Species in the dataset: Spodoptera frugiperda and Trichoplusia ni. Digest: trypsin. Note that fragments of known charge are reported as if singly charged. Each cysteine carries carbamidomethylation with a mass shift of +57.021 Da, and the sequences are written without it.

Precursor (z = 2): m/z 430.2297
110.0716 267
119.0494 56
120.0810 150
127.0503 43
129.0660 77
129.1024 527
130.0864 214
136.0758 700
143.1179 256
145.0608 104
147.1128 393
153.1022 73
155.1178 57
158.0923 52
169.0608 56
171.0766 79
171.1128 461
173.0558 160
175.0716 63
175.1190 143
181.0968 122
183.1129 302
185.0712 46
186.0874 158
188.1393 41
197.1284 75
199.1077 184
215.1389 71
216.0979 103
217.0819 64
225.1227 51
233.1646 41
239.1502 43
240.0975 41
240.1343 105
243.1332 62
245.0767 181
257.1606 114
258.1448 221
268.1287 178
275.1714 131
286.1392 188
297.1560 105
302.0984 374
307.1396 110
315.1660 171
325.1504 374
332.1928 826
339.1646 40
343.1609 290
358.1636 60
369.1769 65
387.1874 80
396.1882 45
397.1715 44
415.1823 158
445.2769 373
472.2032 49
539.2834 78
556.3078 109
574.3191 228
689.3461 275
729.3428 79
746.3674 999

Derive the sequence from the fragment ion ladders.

Charge 2+ and m/z 430.2297 put the neutral mass of the precursor at 858.445 Da.

For the y series, read from the C-terminus and start from water plus a proton (19.018):
y1 147.1128: +128.0950 = K
y2 275.1714: +128.0586 = Q
y3 332.1928: +57.0214 = G
y4 445.2769: +113.0841 = L/I
y5 574.3191: +129.0422 = E
y6 689.3461: +115.0270 = D
y7 746.3674: +57.0213 = G
Last y ion to whole peptide (MH+): 113.08 = L/I

b ladder, read from the N-terminal end, beginning with a proton (1.007):
b2 171.1128: +170.1055 = a gap that may be A + V, or G + L/I (this step gives no order)
b3 286.1392: +115.0264 = D
b4 415.1823: +129.0431 = E

The peptide in the match is LGDEIGQK, at 858.445 Da by calculation. Caveat: nothing in these steps tells L from I.

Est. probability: 99%
Explained peaks: y1-18 = 129.1024, y1-17 = 130.0864, a2 = 143.1179, GD-28 internal = 145.0608, y1 = 147.1128, b2-18 = 153.1022, GQ-28 internal = 158.0923, b2 = 171.1128, GD internal = 173.0558, GQ internal = 186.0874, EI-28 internal = 215.1389, DE-28 internal = 217.0819, EI-18 internal = 225.1227, EI internal = 243.1332, DE internal = 245.0767, y2-18 = 257.1606, a3 = 258.1448, b3-18 = 268.1287, y2 = 275.1714, b3 = 286.1392, GDE internal = 302.0984, y3-17 = 315.1660, y3 = 332.1928, DEI internal = 358.1636, a4 = 387.1874, b4-18 = 397.1715, b4 = 415.1823, y4 = 445.2769, y5-18 = 556.3078, y5 = 574.3191, y6 = 689.3461, y7-17 = 729.3428, y7 = 746.3674